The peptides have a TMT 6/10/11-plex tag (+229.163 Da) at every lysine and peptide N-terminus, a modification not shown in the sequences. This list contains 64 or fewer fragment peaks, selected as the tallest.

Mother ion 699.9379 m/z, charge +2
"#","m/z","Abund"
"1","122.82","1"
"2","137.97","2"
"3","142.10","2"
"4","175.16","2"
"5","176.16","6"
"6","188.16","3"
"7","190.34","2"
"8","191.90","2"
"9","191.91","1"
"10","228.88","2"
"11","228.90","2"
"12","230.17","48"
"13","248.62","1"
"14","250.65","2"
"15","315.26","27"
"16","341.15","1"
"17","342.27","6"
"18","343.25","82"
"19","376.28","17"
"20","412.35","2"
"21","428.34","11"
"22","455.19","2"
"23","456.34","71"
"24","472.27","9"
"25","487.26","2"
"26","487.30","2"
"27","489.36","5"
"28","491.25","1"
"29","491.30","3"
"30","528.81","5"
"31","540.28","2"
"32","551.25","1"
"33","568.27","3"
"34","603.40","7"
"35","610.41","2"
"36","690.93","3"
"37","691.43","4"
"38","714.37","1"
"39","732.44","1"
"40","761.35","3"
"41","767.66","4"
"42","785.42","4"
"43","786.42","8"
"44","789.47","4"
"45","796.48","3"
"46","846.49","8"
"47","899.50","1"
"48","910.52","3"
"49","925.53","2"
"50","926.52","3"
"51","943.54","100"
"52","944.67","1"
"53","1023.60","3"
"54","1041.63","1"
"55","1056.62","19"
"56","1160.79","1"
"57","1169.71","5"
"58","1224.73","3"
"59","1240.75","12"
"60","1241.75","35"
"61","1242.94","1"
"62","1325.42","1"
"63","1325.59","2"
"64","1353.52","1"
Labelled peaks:
| m/z | ion |
|---|---|
| 376.28 | y1 |
| 489.36 | y2 |
| 603.40 | y3 |
| 732.44 | y4 |
| 789.47 | y5 |
| 846.49 | y6 |
| 943.54 | y7 |
| 472.27 | y7^2+ |
| 1056.62 | y8 |
| 528.81 | y8^2+ |
| 343.25 | b1 |
| 456.34 | b2 |
| 610.41 | b4 |
| 796.48 | b6 |
| 910.52 | b7 |
| 1023.60 | b8 |
| 925.53 | y7-H2O |
| 926.52 | y7-NH3 |
| 315.26 | a1 |
| 428.34 | a2 |
| 690.93 | precursor-H2O^2+ |
| 691.43 | precursor-NH3^2+ |
| 341.15 | int PGGE |
| 455.19 | int PGGEN |
| 568.27 | int PGGENL |
| 230.17 | tag ion |
First choice: IIPGGENLK
Confidence: 99%
Formula: C58[13C]8H113N13[15N]2O17; Theoretical neutral mass: 1397.8648 Da; Backbone bonds with an ion: 8 of 8; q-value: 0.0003; Protein: 2,3-bisphosphoglycerate-dependent phosphoglycerate mutase (gpmA, A0A2A5L7N8); Residues: 145-153; Measured neutral mass: 1397.861 Da; Residues whose order the peaks leave open: none

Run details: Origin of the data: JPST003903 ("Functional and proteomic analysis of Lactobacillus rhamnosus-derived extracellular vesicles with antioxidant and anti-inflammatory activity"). Species of origin: Lacticaseibacillus rhamnosus. Recorded for this sample: strain: BS-Pro-8 (KCTC 15876BP); material: bacterial vesicles (extracellular vesicles and cell-derived vesicles, pooled); method: TMT 6-plex, nano-LC C18, Orbitrap Exploris 480; tmt channels: extracellular vesicles and cell-derived vesicles. Proteolysis: trypsin. Fragmentation mode: HCD.